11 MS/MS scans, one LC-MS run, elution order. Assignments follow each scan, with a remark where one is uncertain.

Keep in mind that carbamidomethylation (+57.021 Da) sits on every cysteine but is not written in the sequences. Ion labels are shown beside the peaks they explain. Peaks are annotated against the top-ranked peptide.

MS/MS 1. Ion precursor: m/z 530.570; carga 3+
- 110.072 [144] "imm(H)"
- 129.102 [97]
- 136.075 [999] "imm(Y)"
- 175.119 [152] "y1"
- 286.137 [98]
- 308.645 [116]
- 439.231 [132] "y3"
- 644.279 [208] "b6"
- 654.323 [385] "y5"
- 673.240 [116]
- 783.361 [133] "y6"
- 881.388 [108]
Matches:
* TAHNGYYESQTYR, 0.90
Theoretical neutral mass: 1588.6906 Da
Species: Caulobacter vibrioides
Residues the ladder does not order: T1-Y6, S9-Q10, T11-Y12

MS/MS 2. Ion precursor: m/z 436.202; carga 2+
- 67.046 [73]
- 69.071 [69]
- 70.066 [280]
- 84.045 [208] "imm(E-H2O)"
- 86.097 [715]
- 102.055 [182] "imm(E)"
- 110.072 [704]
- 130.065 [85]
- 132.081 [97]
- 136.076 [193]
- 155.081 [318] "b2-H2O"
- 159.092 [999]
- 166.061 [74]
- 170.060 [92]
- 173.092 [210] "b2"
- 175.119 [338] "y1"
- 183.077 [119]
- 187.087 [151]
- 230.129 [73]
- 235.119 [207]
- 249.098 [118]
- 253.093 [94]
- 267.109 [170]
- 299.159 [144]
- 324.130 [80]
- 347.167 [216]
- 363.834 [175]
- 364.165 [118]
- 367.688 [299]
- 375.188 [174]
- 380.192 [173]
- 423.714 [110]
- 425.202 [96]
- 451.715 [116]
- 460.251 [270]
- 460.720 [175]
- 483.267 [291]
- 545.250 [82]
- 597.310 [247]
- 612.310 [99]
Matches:
* TAFETM[Oxidation]R, 0.90
Theoretical neutral mass: 870.3906 Da
Species: Caulobacter vibrioides
Residues the ladder does not order: T1-A2, F3-M6

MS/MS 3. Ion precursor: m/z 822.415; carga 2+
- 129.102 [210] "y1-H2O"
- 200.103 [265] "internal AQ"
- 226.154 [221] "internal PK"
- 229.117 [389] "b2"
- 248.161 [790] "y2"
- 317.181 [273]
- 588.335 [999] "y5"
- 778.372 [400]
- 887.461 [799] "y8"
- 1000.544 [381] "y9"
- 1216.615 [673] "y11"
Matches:
* LDAQSEINANPKDTK, 0.90
Theoretical neutral mass: 1642.8162 Da
Species: Caulobacter vibrioides
Residues the ladder does not order: L1-D2, A3-Q4, S5-E6, N8-N10, P11-D13, T14-K15

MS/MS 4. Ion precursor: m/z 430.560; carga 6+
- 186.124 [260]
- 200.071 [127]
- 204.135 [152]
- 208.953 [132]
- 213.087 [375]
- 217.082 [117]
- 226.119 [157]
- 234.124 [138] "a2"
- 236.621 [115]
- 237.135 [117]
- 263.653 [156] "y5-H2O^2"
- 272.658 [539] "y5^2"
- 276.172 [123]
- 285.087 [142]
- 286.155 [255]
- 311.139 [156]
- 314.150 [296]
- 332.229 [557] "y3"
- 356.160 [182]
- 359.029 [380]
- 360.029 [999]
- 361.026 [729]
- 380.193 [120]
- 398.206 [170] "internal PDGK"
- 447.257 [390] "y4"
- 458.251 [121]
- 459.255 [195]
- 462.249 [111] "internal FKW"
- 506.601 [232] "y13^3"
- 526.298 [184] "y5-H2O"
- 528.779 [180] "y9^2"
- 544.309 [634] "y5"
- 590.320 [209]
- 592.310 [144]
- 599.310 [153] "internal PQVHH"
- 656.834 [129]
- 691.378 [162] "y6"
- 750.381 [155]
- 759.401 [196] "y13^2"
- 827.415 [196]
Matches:
* NFKWDEIKPQVHHVEFPDGKK, 0.90
Theoretical neutral mass: 2577.3128 Da
Species: Caulobacter vibrioides
Residues the ladder does not order: N1-K8, P9-H12, H13-E15, G19-K21

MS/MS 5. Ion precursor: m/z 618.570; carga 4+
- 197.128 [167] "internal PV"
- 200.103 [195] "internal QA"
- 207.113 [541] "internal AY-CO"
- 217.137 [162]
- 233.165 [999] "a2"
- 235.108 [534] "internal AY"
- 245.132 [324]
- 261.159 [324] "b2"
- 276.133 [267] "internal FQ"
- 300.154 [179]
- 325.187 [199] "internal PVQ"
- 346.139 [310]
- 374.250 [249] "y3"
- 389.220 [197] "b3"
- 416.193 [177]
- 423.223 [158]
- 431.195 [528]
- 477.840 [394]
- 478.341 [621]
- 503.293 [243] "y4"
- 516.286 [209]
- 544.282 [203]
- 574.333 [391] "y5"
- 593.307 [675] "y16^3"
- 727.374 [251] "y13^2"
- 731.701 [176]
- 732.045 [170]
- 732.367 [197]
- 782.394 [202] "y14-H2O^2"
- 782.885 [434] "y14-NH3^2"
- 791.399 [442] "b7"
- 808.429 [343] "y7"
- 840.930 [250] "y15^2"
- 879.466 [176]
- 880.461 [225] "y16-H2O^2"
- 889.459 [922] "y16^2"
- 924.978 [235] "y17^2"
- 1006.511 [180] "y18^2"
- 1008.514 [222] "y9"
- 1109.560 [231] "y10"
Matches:
* LFQAYAPVQTDKTAESFAEARK, 0.99
Theoretical neutral mass: 2470.2492 Da
Species: Caulobacter vibrioides
Residues the ladder does not order: L1-F2, V8-Q9, T10-K12, A14-E15, S16-F17, A20-K22

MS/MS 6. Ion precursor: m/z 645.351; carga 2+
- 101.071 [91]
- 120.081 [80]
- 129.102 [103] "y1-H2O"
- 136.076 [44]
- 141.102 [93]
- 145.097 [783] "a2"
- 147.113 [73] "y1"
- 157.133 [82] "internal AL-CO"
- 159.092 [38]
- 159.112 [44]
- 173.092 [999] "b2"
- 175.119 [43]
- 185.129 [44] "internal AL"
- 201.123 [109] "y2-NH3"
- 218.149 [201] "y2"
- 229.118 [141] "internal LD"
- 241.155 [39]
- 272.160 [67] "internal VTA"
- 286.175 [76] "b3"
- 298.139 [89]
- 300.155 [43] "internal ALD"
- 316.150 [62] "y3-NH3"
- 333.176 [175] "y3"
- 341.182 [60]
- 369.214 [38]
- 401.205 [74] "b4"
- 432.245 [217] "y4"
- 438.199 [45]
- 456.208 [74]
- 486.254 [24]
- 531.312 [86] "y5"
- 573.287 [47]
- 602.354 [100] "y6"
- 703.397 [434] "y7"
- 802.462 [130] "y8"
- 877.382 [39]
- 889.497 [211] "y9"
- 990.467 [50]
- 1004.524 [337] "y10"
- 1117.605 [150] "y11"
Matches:
* TALDSVTAVVDAK, 0.99
Theoretical neutral mass: 1288.6874 Da
Species: Caulobacter vibrioides
Residues the ladder does not order: T1-A2

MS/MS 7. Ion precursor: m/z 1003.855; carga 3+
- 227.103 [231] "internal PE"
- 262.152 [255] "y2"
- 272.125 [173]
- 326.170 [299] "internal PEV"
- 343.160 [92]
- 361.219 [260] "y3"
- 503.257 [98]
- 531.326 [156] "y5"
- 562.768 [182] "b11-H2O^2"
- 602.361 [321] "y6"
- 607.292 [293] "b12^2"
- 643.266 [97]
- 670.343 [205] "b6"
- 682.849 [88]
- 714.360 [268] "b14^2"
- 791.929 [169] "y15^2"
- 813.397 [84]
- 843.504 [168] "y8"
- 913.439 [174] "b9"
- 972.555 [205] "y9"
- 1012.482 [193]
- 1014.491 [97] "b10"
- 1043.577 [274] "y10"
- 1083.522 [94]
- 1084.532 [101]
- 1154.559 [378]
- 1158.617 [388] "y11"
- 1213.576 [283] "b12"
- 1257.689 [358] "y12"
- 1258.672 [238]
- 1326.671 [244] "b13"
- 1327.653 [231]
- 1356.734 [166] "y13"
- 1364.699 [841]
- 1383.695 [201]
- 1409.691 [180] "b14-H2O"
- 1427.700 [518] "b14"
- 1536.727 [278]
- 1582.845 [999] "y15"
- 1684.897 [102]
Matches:
* RLAEAEAGDTQALTPEVVDAEQIAAVVSR, 0.99
Theoretical neutral mass: 3008.5415 Da
Species: Caulobacter vibrioides
Residues the ladder does not order: R1-E6, A7-D9, Q11-A12, P15-E16, Q22-I23, A25-V26, S28-R29
Likely co-fragmented peptide: AAEAQGDPIAAQAFYAEGAR (2+), giving b3 272.125, b4 343.160, y5 503.257, b7 643.266, y9 1012.482, y10 1083.522, y11 1154.559, y13 1364.699

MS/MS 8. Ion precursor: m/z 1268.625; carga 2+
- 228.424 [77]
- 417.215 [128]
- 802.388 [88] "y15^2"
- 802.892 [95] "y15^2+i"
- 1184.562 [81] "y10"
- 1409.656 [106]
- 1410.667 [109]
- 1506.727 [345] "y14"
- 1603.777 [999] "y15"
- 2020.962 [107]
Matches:
* VSTASAPTFAPPPGAPMSFADIFEK, 0.60

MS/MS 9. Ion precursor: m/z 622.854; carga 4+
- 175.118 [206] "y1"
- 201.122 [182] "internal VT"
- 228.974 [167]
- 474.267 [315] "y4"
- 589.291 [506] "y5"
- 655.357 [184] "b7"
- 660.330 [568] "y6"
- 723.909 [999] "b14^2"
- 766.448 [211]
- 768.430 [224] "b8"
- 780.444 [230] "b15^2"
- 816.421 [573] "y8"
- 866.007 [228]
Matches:
* LRGEGAAILIVTHDLIGVADIADR, 0.90
Theoretical neutral mass: 2487.3809 Da
Species: Caulobacter vibrioides
Residues the ladder does not order: L1-A7, L9-D14, G17-V18, I21-D23

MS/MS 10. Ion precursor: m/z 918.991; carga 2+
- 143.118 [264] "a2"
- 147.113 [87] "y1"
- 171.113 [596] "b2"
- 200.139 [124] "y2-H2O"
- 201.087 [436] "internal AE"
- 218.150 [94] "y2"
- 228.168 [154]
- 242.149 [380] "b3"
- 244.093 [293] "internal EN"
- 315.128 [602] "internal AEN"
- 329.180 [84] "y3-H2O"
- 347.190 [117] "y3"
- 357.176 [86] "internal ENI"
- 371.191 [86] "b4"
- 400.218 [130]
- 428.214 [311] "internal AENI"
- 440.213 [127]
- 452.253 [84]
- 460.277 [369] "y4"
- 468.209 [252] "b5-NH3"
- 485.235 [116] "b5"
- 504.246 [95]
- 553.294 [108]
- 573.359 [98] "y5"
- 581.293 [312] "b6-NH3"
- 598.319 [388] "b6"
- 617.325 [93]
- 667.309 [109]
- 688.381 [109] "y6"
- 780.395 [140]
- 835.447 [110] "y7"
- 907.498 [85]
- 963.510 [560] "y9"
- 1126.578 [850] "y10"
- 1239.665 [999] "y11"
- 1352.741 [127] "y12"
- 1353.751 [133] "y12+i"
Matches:
* AVAENIIYGAFDILEAK, 0.99
Theoretical neutral mass: 1835.9669 Da
Species: Caulobacter vibrioides
Residues the ladder does not order: A1-V2, G9-A10

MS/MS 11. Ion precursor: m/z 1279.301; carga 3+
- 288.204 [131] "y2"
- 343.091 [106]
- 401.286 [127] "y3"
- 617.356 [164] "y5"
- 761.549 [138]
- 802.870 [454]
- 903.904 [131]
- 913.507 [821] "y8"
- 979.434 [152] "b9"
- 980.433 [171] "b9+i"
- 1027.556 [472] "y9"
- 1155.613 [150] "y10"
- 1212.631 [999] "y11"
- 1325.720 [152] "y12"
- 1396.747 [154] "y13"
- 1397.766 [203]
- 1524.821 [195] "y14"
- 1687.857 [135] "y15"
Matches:
* M[Oxidation]IAWFGGAEPVTAEGAMALASAYQAIGQNPQATDLIR, 0.85
Theoretical neutral mass: 3834.8709 Da
Species: Caulobacter vibrioides
Residues the ladder does not order: M1-E9, P10-A22, P30-A32, T33-D34, I36-R37

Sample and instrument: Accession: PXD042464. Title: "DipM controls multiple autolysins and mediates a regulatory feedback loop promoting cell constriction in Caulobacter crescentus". Source organism: Caulobacter vibrioides. Experimental condition: strain: NA1000 derivative; material: cells; extract: anti-FLAG co-immunoprecipitation after formaldehyde crosslinking. Proteins were cut into peptides with trypsin. Instrument used: Q Exactive Plus. Fragmentation used: HCD.